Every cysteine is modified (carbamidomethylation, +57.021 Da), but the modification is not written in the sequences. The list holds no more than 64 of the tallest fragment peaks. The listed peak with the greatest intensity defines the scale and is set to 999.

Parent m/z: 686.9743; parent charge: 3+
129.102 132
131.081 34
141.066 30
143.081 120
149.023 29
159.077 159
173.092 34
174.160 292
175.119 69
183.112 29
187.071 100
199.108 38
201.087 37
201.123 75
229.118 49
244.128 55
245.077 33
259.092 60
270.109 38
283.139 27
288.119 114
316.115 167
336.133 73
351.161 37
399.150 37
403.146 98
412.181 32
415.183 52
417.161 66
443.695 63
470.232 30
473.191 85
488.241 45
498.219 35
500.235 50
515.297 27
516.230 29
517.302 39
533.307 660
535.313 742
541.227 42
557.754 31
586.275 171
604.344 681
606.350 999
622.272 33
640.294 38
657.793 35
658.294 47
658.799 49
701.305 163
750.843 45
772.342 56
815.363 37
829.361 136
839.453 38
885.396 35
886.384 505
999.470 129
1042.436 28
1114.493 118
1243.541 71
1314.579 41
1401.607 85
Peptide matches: unassigned
Measured neutral mass: 2057.901 Da

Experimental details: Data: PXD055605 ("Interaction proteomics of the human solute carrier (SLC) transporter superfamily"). This one is from Homo sapiens. Sample conditions: strain: HEK 293 Jump In T-REx; material: cells; genotype: overexpression of strep-HA-tagged SLC15A3; treatment: doxycycline induction; dose: 1 µg/mL doxycycline; time: 24 h induction; medium: high-glucose DMEM with 10% FBS; extract: StrepTactin affinity purification. The enzyme used for digestion was trypsin. Acquired on Q Exactive with HCD.